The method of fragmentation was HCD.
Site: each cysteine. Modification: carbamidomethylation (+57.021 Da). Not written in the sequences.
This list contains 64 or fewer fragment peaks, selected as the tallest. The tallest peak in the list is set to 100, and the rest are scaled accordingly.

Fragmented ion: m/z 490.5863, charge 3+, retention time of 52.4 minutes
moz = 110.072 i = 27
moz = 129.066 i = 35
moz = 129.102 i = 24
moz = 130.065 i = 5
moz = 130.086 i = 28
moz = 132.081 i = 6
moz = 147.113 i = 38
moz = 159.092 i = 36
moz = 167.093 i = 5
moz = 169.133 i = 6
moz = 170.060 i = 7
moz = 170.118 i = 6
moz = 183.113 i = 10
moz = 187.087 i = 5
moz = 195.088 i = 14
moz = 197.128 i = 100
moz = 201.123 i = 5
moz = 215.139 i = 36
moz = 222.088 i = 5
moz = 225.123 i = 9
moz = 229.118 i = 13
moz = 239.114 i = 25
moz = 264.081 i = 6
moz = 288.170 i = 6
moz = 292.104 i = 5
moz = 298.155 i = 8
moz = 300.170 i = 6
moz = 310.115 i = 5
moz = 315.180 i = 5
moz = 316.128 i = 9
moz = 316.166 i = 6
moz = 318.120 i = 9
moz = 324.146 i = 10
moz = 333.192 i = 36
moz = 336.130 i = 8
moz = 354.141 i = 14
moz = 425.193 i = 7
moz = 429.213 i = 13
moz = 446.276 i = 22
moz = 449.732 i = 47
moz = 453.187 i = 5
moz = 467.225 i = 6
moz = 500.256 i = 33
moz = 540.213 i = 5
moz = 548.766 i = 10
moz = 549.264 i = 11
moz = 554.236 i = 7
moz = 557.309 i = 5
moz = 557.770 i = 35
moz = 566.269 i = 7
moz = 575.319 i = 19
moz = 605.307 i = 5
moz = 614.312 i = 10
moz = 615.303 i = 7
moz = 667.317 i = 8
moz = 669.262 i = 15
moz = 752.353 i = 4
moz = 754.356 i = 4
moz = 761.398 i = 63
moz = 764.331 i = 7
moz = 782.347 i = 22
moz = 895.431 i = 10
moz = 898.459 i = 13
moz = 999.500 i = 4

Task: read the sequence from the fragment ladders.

The precursor at m/z 490.5863, charge 3+, has a neutral mass of 1468.737 Da.

y series, C-terminal residue first, counted from water plus a proton (19.018):
y1 147.113: +128.095 = K
y2 333.192: +186.079 = W
y3 446.276: +113.084 = L/I
y4 575.319: +129.043 = E
y5 761.398: +186.079 = W
y6 898.459: +137.061 = H
y7 999.500: +101.041 = T
Step from the final y ion to the whole peptide (MH+): 470.24 = a gap (residues unknown)

Result: <470.24>THWELWK, incomplete where a mass is shown. Leu and Ile weigh the same, so both are written L.

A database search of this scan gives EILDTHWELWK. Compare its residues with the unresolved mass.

470.24 Da is EILD, whose residues add up to 470.238.
The whole peptide comes to 1468.735 Da, against 1468.737 measured.

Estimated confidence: confident
Annotation:
| m/z | ion |
|---|---|
| 761.40 | y5 |
| 449.73 | y6++ |
| 147.11 | y1 |
| 333.19 | y2 |
| 215.14 | a2 |
| 159.09 | Imm-W |
| 557.77 | y8++ |
| 500.26 | y7++ |
| 130.09 | y1-NH3 |
| 110.07 | Imm-H |
| 239.11 | TH internal |
| 129.10 | y1-H2O |
| 446.28 | y3 |
| 575.32 | y4 |
| 354.14 | DTH internal |
| 429.21 | WEL internal |
| 229.12 | LD internal |
| 898.46 | y6 |
| 549.26 | y8-H2O++ M+1 |
| 548.77 | y8-H2O++ |
| 895.43 | b7 |
| 324.15 | HW internal |
| 614.31 | y9++ |
| 316.13 | WE internal |
| 225.12 | b2-H2O |
| 336.13 | DTH-H2O internal |
| 566.27 | HWEL internal |
| 425.19 | THW internal |
| 554.24 | THWE internal |
| 467.23 | LDTH internal |
| 300.17 | LW internal |
| 316.17 | y2-NH3 |
| 605.31 | y9-H2O++ |
| 201.12 | LD-CO internal |
| 453.19 | HWE internal |
| 557.31 | y4-H2O |
| 315.18 | y2-H2O |
| 999.50 | y7 |